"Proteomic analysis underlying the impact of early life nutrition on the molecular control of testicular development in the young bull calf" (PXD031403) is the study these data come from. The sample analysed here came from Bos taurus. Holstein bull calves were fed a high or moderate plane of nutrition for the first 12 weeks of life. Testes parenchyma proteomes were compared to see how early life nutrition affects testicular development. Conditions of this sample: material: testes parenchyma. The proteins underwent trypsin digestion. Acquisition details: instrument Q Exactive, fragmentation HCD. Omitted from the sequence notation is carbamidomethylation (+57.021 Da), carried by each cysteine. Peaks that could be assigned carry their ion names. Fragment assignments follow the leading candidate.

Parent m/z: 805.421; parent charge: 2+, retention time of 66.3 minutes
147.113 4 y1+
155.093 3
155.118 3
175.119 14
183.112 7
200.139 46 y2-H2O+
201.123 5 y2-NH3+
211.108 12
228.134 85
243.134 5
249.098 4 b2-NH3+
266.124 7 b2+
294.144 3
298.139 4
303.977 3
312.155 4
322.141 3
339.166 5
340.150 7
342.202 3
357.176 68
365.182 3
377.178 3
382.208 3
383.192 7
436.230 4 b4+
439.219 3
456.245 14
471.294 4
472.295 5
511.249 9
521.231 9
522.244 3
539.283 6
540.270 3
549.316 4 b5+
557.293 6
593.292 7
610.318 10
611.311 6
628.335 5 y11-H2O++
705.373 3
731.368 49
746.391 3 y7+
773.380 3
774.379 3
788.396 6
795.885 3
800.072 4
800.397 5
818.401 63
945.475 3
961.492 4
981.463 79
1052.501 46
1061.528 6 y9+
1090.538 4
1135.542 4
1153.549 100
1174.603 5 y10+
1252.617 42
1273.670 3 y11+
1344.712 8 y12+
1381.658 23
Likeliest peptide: HQAVLWEIQDATAK (fairly confident, 90%)
Modified residues: none
Calculated mass: 1608.8260 Da
Matched intensity: 12%
Bond coverage: 6 of 13
Precursor neutral mass: 1608.827 Da
Residues the ladder does not order: H1-Q2, W6-E7, I8-A13
Further peaks fit a co-eluting peptide: NLEVTAYSPLGSSDR, 2+, precursor 804.90. Ions: y1+ 175.119, b2+ 228.134, b3+ 357.176, y3+ 377.178, b4+ 456.245, y5+ 521.231, b5+ 557.293, y7+ 731.368, y8+ 818.401, y9+ 981.463, y10+ 1052.501, y11+ 1153.549, y12+ 1252.617, y13+ 1381.658